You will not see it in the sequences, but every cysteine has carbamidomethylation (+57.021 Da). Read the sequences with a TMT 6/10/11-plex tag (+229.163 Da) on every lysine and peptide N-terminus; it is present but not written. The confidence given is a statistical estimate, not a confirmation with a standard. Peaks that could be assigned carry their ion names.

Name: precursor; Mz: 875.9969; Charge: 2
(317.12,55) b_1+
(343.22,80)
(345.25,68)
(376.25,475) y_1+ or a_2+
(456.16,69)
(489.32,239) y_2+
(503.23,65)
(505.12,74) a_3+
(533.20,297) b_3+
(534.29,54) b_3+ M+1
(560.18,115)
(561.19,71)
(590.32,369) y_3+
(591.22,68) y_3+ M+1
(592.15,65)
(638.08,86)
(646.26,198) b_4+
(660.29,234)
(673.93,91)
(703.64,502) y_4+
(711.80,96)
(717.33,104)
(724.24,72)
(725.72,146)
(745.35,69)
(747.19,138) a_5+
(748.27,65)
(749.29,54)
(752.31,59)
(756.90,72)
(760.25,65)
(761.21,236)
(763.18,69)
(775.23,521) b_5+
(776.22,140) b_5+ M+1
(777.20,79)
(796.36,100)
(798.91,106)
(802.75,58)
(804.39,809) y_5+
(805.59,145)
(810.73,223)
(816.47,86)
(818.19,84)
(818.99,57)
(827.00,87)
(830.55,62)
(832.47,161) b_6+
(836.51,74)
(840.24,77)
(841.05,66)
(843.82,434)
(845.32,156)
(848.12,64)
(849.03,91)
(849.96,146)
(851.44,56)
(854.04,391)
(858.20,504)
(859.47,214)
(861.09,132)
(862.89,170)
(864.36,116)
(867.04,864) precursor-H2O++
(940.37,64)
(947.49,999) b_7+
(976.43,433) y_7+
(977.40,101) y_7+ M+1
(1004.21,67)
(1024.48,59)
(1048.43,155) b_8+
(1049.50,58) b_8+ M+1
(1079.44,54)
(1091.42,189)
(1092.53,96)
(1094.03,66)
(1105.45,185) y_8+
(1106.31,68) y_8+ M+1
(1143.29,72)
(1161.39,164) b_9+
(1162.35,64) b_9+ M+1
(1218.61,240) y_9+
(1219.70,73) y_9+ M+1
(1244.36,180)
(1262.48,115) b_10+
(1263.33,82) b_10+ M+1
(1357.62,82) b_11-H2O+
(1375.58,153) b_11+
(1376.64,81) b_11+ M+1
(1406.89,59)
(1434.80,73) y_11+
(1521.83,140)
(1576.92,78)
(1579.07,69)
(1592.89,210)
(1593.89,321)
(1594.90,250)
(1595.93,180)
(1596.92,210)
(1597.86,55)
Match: SSELEGDTITLK
Confidence: 0.99
Precursor error: +1.5 ppm; Intensity explained: 50%; Cleavages seen: 10 of 11; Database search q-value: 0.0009; From protein: Serine/threonine-protein kinase MARK2 (MARK2, Q7KZI7); Location: 365-376; Residues whose order the peaks leave open: S2-E3

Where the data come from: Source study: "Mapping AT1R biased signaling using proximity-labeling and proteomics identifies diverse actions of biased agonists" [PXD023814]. Biological source: Homo sapiens. Recorded for this sample: material: cells (streptavidin-enriched proximity-labeled proteins); genotype: doxycycline-inducible AT1R-APEX overexpression; extract: biotin-streptavidin enrichment; method: TMT multiplexed labeling, Orbitrap. The peptides result from digestion with trypsin. Fragmented by CID. Fragment tolerance: 0.5 m/z.